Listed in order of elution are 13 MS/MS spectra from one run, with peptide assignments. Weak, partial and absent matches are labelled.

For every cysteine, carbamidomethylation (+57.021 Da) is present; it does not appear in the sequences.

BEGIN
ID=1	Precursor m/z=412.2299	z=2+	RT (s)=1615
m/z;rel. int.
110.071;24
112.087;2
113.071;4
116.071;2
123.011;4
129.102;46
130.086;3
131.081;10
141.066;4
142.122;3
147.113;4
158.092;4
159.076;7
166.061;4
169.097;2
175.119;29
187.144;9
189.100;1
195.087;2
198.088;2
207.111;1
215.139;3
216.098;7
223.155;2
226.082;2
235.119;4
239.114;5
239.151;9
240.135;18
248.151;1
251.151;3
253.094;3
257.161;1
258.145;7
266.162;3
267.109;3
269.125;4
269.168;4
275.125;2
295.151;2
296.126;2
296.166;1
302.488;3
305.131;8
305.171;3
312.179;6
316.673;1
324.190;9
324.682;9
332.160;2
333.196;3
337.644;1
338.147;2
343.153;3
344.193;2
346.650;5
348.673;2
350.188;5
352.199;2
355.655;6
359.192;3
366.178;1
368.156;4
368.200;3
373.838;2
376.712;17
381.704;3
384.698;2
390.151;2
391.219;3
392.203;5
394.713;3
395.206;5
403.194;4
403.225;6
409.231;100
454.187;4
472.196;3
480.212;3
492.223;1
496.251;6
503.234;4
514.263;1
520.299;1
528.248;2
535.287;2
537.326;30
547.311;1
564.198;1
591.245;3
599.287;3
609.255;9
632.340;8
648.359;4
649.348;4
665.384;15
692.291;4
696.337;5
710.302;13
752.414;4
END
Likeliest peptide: ASQKPHR [secure]
Labelled peaks: [(409.231, "y3"), (537.326, "y4"), (175.119, "y1"), (110.071, "H immonium"), (376.712, "y6++"), (665.384, "y5"), (131.081, "a2"), (324.682, "y5-NH3++"), (159.076, "b2"), (216.098, "internal SQ"), (312.179, "y2"), (403.225, "precursor-H2O++"), (392.203, "y3-NH3"), (648.359, "y5-NH3"), (269.125, "b3-H2O"), (235.119, "internal PH"), (752.414, "y6"), (141.066, "b2-H2O"), (269.168, "y4++"), (649.348, "b6"), (158.092, "y1-NH3"), (333.196, "y5++"), (368.200, "y6-NH3++"), (391.219, "y3-H2O"), (344.193, "internal SQK"), (112.087, "R-NH3 immonium"), (198.088, "internal SQ-H2O"), (295.151, "y2-NH3"), (257.161, "internal QK"), (520.299, "y4-NH3")]

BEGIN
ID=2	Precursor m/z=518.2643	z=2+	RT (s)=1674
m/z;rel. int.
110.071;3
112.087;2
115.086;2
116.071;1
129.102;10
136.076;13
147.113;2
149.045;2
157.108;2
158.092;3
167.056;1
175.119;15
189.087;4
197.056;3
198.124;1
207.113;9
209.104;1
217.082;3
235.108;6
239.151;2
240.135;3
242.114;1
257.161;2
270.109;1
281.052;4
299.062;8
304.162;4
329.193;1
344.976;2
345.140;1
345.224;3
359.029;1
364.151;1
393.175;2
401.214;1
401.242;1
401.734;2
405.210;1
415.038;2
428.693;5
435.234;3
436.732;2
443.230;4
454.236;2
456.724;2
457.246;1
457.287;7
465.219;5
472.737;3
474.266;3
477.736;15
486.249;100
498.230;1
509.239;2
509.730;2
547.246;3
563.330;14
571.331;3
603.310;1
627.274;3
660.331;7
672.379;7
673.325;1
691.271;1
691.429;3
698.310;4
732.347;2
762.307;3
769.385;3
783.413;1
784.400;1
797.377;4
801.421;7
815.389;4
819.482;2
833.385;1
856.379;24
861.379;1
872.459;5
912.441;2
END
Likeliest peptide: YAETNPGRK [probable]
Labelled peaks: [(136.076, "Y immonium"), (129.102, "y1-H2O"), (207.113, "a2"), (801.421, "y7"), (457.287, "y4"), (672.379, "y6"), (235.108, "b2"), (872.459, "y8"), (571.331, "y5"), (112.087, "R-NH3 immonium"), (436.732, "y8++"), (147.113, "y1"), (784.400, "y7-NH3"), (364.151, "b3"), (783.413, "y7-H2O"), (401.214, "y7++")]

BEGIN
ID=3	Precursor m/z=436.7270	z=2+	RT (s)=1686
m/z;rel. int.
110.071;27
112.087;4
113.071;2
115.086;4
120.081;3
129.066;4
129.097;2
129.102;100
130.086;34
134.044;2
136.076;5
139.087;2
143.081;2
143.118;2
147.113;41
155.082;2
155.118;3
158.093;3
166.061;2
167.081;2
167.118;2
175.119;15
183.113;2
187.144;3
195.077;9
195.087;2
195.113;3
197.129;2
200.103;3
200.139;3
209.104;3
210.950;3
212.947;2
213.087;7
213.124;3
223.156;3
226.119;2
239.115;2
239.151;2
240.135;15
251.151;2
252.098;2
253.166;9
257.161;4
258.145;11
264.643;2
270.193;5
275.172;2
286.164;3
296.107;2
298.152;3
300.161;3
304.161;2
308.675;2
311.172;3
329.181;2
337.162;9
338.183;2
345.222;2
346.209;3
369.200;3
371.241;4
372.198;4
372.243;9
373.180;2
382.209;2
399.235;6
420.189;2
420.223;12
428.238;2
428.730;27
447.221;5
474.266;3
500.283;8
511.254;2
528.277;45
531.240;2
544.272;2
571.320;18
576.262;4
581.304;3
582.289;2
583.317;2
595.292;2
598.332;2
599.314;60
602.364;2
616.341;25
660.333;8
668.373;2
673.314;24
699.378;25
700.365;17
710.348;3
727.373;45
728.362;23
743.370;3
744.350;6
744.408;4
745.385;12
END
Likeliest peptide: KAEPADNK [probable]
Labelled peaks: [(129.102, "y1-H2O"), (147.113, "y1"), (130.086, "y1-NH3"), (673.314, "y6"), (240.135, "b5-H2O++"), (337.162, "y6++"), (744.350, "y7"), (447.221, "y4"), (200.139, "b2"), (311.172, "b3-H2O"), (183.113, "b2-NH3"), (544.272, "y5"), (329.181, "b3")]

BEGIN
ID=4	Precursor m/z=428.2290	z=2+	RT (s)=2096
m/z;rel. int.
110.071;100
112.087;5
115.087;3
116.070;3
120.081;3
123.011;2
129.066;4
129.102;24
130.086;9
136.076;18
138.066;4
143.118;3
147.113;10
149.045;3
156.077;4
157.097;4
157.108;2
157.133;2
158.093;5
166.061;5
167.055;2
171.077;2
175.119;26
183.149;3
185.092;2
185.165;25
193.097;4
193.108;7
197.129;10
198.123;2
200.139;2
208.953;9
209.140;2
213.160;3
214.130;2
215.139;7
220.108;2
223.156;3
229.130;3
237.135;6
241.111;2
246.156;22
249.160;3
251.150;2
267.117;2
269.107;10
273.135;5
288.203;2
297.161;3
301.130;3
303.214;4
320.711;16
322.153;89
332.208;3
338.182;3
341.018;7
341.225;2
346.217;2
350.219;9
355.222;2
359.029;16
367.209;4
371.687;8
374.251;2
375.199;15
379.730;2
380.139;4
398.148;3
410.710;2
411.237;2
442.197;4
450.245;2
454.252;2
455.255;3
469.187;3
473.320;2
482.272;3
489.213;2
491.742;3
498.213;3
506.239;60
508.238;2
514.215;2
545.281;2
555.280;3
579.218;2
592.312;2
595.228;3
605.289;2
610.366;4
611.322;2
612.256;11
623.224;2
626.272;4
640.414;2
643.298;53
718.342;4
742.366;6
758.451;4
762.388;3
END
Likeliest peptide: LVHMEAR [secure]
Labelled peaks: [(110.071, "H immonium"), (322.153, "y5++"), (506.239, "y4"), (643.298, "y5"), (175.119, "y1"), (185.165, "a2"), (246.156, "y2"), (375.199, "y3"), (269.107, "internal HM"), (350.219, "b3"), (371.687, "y6++"), (237.135, "internal VH"), (742.366, "y6"), (112.087, "R-NH3 immonium"), (158.093, "y1-NH3"), (626.272, "y5-NH3"), (380.139, "internal HME-H2O"), (213.160, "b2"), (398.148, "internal HME"), (332.208, "b3-H2O"), (229.130, "y2-NH3"), (469.187, "internal HMEA"), (209.140, "internal VH-CO"), (489.213, "y4-NH3"), (241.111, "internal HM-CO"), (157.108, "y1-H2O")]

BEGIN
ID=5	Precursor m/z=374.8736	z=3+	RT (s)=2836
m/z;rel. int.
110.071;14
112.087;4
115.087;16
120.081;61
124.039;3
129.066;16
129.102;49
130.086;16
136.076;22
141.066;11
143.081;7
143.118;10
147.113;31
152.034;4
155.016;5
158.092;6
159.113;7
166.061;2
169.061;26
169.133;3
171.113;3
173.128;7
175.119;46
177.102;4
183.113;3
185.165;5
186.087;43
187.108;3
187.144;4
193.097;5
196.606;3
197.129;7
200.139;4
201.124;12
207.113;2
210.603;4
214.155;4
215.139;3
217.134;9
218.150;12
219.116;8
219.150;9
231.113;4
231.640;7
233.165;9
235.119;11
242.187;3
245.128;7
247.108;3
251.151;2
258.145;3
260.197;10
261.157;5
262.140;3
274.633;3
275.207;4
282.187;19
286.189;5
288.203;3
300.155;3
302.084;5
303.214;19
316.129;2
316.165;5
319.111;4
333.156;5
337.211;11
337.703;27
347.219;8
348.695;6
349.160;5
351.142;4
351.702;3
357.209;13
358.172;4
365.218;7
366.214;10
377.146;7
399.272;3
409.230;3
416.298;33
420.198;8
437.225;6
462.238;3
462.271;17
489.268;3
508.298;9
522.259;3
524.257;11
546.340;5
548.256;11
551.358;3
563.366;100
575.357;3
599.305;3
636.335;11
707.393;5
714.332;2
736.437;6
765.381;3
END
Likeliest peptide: PHNAQLPFAK [secure]
Labelled peaks: [(120.081, "F immonium"), (129.102, "y1-H2O"), (147.113, "y1"), (462.271, "y4"), (130.086, "y1-NH3"), (110.071, "H immonium"), (218.150, "y2"), (201.124, "y2-NH3"), (548.256, "b5"), (235.119, "b2"), (420.198, "b4"), (365.218, "y3"), (231.640, "y4++"), (316.165, "internal PFA"), (349.160, "b3"), (210.603, "b4++"), (200.139, "y2-H2O"), (183.113, "y3++"), (575.357, "y5"), (274.633, "b5++")]

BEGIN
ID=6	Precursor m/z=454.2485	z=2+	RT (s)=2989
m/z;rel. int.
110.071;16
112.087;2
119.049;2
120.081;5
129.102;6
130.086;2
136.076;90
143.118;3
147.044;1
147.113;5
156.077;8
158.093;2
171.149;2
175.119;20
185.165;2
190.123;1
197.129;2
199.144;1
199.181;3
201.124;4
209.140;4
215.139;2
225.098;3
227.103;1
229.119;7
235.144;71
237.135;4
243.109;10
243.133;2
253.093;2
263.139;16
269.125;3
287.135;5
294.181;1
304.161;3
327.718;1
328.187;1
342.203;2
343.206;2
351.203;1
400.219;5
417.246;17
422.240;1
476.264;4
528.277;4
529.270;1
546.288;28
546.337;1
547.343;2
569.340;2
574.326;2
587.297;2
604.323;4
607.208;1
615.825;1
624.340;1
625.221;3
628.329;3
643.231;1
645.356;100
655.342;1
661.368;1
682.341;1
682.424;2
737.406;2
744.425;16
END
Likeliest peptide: YVVEIER [secure]
Labelled peaks: [(645.356, "y5"), (136.076, "Y immonium"), (235.144, "a2"), (546.288, "y4"), (175.119, "y1"), (417.246, "y3"), (263.139, "b2"), (744.425, "y6"), (229.119, "internal VE"), (287.135, "y2-NH3"), (400.219, "y3-NH3"), (201.124, "internal VE-CO"), (528.277, "y4-H2O"), (304.161, "y2"), (628.329, "y5-NH3"), (243.133, "internal EI"), (171.149, "internal VV-CO"), (158.093, "y1-NH3"), (215.139, "internal EI-CO"), (112.087, "R-NH3 immonium"), (342.203, "internal VEI"), (199.144, "internal VV"), (328.187, "internal VVE")]

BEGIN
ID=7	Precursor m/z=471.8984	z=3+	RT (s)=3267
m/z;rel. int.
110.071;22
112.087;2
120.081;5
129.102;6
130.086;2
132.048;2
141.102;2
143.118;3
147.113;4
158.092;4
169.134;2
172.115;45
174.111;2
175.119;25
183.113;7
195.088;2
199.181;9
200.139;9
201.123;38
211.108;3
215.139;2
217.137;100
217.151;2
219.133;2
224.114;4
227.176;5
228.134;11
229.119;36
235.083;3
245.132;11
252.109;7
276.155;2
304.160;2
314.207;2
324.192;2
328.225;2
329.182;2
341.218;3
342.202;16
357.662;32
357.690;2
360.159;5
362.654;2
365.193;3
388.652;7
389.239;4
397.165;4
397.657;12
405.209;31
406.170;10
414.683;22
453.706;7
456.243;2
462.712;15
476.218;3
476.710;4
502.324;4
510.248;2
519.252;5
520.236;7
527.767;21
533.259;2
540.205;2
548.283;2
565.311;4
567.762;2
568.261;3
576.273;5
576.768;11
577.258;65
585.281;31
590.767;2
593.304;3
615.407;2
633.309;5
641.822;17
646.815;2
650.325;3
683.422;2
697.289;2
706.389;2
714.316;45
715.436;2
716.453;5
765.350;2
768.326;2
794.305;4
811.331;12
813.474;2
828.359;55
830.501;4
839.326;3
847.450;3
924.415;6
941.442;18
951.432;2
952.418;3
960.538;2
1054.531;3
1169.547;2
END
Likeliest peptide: MLDLLNHGDTER [secure]
Labelled peaks: [(217.137, "a2"), (577.258, "y5"), (828.359, "y7"), (714.316, "y6"), (201.123, "internal LD-CO"), (229.119, "internal LD"), (357.662, "y6++"), (405.209, "y3"), (585.281, "y10++"), (175.119, "y1"), (414.683, "y7++"), (110.071, "H immonium"), (527.767, "y9++"), (941.442, "y8"), (641.822, "y11++"), (342.202, "internal LDL"), (462.712, "y8-NH3++"), (811.331, "y7-NH3"), (228.134, "internal LN"), (576.768, "y10-NH3++"), (245.132, "b2"), (406.170, "y7-NH3++"), (199.181, "internal LL-CO"), (200.139, "internal LN-CO"), (520.236, "y4"), (252.109, "y4-NH3++"), (924.415, "y8-NH3"), (519.252, "y9-NH3++"), (360.159, "b3"), (633.309, "y11-NH3++"), (576.273, "y10-H2O++"), (227.176, "internal LL"), (158.092, "y1-NH3"), (365.193, "internal LNH"), (1054.531, "y9"), (341.218, "internal LLN"), (456.243, "internal DLLN"), (112.087, "R-NH3 immonium"), (1169.547, "y10"), (304.160, "y2"), (195.088, "internal HG"), (697.289, "y6-NH3")]

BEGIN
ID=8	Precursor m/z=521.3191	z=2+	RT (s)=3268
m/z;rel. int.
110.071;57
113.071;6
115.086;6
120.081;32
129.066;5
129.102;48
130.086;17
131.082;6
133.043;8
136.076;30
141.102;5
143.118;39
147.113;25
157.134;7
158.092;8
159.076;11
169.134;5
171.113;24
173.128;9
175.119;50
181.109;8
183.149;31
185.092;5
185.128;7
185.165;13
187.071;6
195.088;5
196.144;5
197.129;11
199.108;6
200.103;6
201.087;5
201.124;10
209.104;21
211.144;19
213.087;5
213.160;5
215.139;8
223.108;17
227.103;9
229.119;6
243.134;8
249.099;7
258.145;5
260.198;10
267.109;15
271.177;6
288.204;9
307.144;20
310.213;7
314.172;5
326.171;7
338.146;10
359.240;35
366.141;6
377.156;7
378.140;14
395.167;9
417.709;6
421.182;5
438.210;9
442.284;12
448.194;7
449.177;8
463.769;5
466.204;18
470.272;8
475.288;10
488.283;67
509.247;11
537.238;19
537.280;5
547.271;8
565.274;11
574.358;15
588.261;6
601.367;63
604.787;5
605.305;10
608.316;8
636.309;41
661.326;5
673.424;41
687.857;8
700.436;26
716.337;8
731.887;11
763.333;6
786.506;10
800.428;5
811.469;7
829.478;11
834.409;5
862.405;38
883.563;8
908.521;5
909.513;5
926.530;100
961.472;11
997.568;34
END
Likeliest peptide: GTPIVVGSALK [probable]
Labelled peaks: [(129.102, "y1-H2O"), (673.424, "y7"), (147.113, "y1"), (130.086, "y1-NH3"), (574.358, "y6"), (442.284, "y9++"), (159.076, "b2"), (475.288, "y5"), (786.506, "y8"), (260.198, "y2"), (883.563, "y9"), (131.082, "a2")]

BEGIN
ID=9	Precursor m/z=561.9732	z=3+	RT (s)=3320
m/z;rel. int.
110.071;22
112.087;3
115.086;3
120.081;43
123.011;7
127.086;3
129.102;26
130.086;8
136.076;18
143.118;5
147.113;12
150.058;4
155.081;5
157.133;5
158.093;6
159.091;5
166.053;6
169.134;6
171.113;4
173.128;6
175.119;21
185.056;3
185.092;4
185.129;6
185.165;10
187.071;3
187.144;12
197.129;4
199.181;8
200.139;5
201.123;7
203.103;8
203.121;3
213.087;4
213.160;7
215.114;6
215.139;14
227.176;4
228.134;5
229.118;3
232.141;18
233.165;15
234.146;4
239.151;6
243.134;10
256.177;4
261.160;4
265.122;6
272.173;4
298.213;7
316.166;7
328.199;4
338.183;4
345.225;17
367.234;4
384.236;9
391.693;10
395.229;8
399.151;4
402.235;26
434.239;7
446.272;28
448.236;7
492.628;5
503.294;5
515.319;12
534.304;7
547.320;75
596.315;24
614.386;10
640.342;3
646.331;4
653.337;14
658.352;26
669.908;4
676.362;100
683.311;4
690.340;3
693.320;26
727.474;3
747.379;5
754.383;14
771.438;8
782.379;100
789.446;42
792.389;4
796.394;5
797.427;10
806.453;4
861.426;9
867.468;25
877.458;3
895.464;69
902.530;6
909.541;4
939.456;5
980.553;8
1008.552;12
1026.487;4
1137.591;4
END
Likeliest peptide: VRQPN[Deamidated]GELLETTIGR [secure]
Labelled peaks: [(676.362, "y6"), (782.379, "b7"), (547.320, "y5"), (895.464, "b8"), (120.081, "b2-NH3++"), (789.446, "y7"), (446.272, "y4"), (658.352, "y6-H2O"), (867.468, "a8"), (596.315, "b5"), (175.119, "y1"), (232.141, "y2"), (345.225, "y3"), (215.139, "internal TI"), (754.383, "a7"), (653.337, "b6"), (187.144, "internal TI-CO"), (1008.552, "b9"), (243.134, "internal EL"), (391.693, "b7++"), (384.236, "b3"), (395.229, "y7++"), (203.103, "internal TT"), (199.181, "internal LL-CO"), (980.553, "a9"), (771.438, "y7-H2O"), (448.236, "b8++"), (902.530, "y8"), (239.151, "b2-NH3"), (158.093, "y1-NH3"), (215.114, "y2-NH3"), (143.118, "internal IG-CO"), (256.177, "b2"), (197.129, "internal TI-H2O"), (185.092, "internal PN[Deamidated]-CO"), (1137.591, "b10"), (213.087, "internal PN[Deamidated]"), (328.199, "y3-NH3"), (227.176, "internal LL"), (171.113, "internal IG"), (399.151, "internal PN[Deamidated]GE"), (877.458, "b8-H2O"), (112.087, "R-NH3 immonium"), (187.071, "internal GE")]

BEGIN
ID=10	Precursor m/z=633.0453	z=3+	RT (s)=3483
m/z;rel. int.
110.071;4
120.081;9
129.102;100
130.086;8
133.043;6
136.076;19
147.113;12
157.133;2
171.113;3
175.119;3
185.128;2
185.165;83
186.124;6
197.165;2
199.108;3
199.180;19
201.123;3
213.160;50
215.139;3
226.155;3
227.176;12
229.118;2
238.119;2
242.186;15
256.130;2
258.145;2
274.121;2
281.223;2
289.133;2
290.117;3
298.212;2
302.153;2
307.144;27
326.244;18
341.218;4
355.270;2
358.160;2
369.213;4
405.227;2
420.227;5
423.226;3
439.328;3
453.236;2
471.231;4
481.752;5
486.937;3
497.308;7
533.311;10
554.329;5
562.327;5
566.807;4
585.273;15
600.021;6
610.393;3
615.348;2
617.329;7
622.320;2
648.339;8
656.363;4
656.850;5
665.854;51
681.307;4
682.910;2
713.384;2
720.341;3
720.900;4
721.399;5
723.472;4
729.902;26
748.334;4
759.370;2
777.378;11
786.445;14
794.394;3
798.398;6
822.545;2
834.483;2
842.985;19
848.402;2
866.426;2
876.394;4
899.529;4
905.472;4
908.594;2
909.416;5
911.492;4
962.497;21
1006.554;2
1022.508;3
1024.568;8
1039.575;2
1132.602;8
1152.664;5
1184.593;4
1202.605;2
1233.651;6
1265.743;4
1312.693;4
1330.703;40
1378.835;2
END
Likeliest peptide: unknown

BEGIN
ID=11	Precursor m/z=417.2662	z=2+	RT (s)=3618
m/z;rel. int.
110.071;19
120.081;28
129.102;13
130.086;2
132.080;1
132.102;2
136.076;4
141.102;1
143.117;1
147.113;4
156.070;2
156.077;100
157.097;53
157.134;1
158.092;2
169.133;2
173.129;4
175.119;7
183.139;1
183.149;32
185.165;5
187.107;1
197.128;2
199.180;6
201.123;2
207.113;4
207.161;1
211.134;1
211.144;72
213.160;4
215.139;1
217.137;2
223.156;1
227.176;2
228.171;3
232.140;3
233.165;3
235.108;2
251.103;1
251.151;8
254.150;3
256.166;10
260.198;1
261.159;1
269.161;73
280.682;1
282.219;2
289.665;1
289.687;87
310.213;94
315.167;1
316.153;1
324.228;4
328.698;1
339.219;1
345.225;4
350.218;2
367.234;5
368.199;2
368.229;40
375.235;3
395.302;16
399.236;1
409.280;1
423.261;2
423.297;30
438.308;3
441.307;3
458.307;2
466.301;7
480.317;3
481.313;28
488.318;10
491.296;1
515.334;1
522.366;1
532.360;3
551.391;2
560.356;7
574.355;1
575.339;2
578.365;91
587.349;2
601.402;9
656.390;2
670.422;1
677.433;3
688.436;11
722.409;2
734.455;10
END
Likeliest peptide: VGVPLVLH [secure]
Labelled peaks: [(156.077, "y1"), (310.213, "internal VPL"), (578.365, "y5"), (289.687, "y5++"), (269.161, "y2"), (211.144, "internal PL"), (157.097, "b2"), (368.229, "y3"), (183.149, "internal PL-CO"), (423.297, "internal PLVL"), (481.313, "y4"), (110.071, "H immonium"), (129.102, "a2"), (256.166, "b3"), (734.455, "y7"), (251.151, "y2-H2O"), (466.301, "b5"), (185.165, "internal LV-CO"), (367.234, "internal GVPL"), (213.160, "internal LV"), (254.150, "internal GVP"), (677.433, "y6"), (438.308, "a5"), (228.171, "a3"), (169.133, "internal VP-CO"), (197.128, "internal VP"), (350.218, "y3-H2O"), (339.219, "y6++"), (409.280, "internal VPLV")]

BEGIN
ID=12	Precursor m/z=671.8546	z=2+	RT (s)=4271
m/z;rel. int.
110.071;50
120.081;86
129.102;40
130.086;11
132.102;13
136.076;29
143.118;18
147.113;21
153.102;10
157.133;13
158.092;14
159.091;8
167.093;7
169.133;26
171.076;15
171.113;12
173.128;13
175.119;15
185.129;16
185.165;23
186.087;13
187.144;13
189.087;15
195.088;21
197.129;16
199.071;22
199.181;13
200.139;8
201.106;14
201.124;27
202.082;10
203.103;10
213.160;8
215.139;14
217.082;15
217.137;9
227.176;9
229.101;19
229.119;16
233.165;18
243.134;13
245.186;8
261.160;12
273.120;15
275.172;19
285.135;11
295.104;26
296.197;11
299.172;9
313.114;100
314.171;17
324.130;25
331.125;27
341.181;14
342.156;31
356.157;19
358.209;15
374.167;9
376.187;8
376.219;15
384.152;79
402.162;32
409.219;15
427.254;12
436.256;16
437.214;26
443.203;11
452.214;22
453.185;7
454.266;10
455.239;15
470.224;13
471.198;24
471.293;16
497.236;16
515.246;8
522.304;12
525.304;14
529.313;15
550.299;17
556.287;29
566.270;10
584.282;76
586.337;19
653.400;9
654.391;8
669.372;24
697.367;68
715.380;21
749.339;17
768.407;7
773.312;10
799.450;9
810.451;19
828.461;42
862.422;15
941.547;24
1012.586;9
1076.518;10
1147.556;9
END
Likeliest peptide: ESNALLEGHFLL [secure]
Labelled peaks: [(313.114, "b3-H2O"), (120.081, "F immonium"), (384.152, "b4-H2O"), (697.367, "y6-H2O"), (110.071, "H immonium"), (828.461, "y7"), (402.162, "b4"), (342.156, "internal GHF"), (331.125, "b3"), (437.214, "internal LEGH"), (324.130, "internal EGH"), (941.547, "y8"), (471.198, "internal EGHF"), (199.071, "b2-H2O"), (715.380, "y6"), (810.451, "y7-H2O"), (586.337, "y5"), (497.236, "b5-H2O"), (273.120, "internal SNA"), (189.087, "a2"), (217.082, "b2"), (529.313, "y4"), (455.239, "internal GHFL"), (132.102, "y1"), (427.254, "internal ALLE"), (299.172, "internal NAL"), (374.167, "a4"), (227.176, "y2-H2O"), (1012.586, "y9"), (515.246, "b5"), (245.186, "y2")]

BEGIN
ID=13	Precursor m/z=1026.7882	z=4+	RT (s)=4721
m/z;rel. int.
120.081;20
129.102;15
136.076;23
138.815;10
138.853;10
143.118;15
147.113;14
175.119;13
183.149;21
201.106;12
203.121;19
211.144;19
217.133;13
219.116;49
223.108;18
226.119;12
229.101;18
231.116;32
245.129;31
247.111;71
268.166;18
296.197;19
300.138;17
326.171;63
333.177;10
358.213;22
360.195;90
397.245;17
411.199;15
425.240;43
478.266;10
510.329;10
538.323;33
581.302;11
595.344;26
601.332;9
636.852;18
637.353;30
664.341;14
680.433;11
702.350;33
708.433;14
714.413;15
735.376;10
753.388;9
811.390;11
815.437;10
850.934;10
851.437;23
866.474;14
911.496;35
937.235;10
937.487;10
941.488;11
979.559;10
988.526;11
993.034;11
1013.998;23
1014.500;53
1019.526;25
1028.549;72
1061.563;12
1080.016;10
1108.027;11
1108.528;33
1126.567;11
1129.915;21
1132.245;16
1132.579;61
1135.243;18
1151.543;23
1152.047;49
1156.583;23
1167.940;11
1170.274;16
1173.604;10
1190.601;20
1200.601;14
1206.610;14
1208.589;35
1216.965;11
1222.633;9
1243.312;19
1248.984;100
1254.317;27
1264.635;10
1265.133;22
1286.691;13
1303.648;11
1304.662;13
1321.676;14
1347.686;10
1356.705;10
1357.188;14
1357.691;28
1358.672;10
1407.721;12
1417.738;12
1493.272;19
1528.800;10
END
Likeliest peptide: GIPLDVLPGANAGLTALLLSGMPN[Deamidated]DHFLFHGFLPSQSGAR selected as M+2 [probable] or GIPLDVLPGAN[Deamidated]AGLTALLLSGMPNDHFLFHGFLPSQSGAR selected as M+2 [outside chance]
Labelled peaks (best match): [(1028.549, "b30+++"), (326.171, "internal PLD"), (1132.579, "y33+++ isotope"), (1014.500, "y18++"), (1152.047, "y21++"), (425.240, "internal PLDV"), (1208.589, "y22++"), (1108.528, "y20++"), (538.323, "internal PLDVL"), (702.350, "y7"), (1357.691, "y25++ isotope"), (595.344, "b6"), (1019.526, "y10"), (1156.583, "y11"), (851.437, "y15++ isotope"), (1265.133, "y23++"), (358.213, "internal FLP"), (120.081, "F immonium"), (268.166, "b3"), (1132.245, "y33+++"), (411.199, "internal PGANA"), (143.118, "a2"), (1321.676, "y24++"), (708.433, "b7"), (1357.188, "y25++"), (175.119, "y1"), (1304.662, "y12 isotope"), (1407.721, "y26++"), (226.119, "internal PGA"), (680.433, "a7"), (1303.648, "y12"), (1080.016, "y19++"), (850.934, "y15++"), (478.266, "b5-H2O"), (815.437, "y8")]

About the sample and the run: enzyme=trypsin. Instrument and fragmentation method: Orbitrap Exploris 480, HCD.